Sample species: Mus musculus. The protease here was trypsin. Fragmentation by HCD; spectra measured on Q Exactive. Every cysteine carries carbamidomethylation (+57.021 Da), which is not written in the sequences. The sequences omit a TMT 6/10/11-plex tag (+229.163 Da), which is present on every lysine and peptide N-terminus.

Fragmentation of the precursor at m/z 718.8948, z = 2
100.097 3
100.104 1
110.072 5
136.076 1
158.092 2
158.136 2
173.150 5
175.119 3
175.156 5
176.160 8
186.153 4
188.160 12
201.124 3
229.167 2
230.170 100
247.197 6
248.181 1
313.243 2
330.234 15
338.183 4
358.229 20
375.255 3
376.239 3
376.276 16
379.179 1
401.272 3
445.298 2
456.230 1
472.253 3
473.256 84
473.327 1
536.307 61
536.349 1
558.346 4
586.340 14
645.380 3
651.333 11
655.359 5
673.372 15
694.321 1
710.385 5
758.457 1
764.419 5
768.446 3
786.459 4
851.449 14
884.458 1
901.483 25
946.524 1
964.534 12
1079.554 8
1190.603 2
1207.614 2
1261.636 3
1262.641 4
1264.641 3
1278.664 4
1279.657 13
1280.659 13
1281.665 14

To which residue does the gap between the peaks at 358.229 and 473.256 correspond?
The separation is 115.027, consistent with aspartate (D) at residue mass 115.027.

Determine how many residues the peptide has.
Peptide length = 8 residues.

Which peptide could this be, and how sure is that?
QDISLDCK
Confidence: 0.99

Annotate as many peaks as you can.
376.276 -> y1, 536.307 -> y2, 651.333 -> y3, 764.419 -> y4, 851.449 -> y5, 964.534 -> y6, 1079.554 -> y7, 358.229 -> b1, 473.256 -> b2, 586.340 -> b3, 673.372 -> b4, 786.459 -> b5, 901.483 -> b6, 946.524 -> y6-H2O, 456.230 -> b2-NH3, 655.359 -> b4-H2O, 768.446 -> b5-H2O, 884.458 -> b6-NH3, 330.234 -> a1, 558.346 -> a3, 645.380 -> a4, 758.457 -> a5, 710.385 -> precursor-NH3 2+, 201.124 -> IS internal, 230.170 -> cleaved tag

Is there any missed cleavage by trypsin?
Count: 0.

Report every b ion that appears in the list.
b1, b2, b3, b4, b5 and b6.

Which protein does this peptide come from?
Isoform 2 of Carnosine synthase 1 (Carns1, Q6ZPS2-2), residues 41 to 48.